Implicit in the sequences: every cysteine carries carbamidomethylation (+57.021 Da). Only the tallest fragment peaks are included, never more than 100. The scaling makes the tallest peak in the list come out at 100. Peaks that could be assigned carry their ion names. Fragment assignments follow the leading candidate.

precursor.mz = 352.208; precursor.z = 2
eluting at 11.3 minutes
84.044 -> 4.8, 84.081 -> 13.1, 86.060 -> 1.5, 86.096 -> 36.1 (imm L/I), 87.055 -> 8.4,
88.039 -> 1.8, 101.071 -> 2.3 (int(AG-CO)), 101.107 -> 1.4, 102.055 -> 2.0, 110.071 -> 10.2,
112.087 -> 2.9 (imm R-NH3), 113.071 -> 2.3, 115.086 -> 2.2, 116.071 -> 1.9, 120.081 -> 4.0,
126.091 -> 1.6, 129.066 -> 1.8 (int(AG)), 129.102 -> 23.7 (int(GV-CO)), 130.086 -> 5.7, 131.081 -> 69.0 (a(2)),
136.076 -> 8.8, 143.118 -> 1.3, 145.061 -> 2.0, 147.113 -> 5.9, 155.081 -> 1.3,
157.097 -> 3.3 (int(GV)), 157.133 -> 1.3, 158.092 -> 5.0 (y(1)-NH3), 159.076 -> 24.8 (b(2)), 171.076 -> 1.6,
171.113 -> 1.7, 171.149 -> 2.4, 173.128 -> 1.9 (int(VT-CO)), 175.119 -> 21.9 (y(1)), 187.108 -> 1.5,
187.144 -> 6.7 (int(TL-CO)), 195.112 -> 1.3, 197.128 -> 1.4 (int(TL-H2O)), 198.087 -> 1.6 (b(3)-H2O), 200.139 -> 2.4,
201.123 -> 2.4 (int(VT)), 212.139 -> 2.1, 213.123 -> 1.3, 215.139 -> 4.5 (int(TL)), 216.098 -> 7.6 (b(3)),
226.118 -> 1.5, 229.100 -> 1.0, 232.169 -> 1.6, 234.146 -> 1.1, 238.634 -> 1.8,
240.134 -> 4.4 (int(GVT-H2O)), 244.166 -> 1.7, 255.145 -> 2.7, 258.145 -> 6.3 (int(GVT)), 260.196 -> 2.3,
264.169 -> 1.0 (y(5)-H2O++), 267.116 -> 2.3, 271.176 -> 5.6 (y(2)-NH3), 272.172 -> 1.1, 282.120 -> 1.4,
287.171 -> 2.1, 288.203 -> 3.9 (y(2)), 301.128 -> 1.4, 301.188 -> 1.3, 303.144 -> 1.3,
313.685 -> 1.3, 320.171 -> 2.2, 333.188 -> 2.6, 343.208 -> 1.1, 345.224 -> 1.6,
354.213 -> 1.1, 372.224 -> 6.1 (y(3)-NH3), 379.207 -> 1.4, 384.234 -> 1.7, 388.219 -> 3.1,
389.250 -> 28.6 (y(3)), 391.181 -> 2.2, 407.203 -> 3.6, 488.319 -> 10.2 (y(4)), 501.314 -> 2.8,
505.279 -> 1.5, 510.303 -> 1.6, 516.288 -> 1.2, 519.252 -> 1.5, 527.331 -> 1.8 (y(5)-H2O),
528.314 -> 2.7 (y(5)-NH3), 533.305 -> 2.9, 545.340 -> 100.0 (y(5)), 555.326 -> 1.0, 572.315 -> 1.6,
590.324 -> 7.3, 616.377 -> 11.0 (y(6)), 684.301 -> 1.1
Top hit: SAGVTLR (confidence 99%)
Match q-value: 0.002
Protein: DNA methyltransferase 1-associated protein 1 (DMAP1, Q9NPF5)
Organism: Homo sapiens
Observed mass: 702.401 Da

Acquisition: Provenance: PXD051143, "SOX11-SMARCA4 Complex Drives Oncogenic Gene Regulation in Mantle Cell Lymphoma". Species sampled: Homo sapiens. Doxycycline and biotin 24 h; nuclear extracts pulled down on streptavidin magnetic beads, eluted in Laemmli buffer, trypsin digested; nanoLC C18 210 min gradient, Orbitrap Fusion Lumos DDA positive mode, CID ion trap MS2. Conditions of this sample: strain: JVM2; material: nuclear protein extract; genotype: BioID2-SOX11 fusion; treatment: doxycycline 0.1 ug/mL and biotin 50 uM; time: 24 h; extract: streptavidin pull-down of biotinylated proteins. Digestion was done with trypsin. MS/MS on Orbitrap Fusion Lumos, fragmentation by HCD.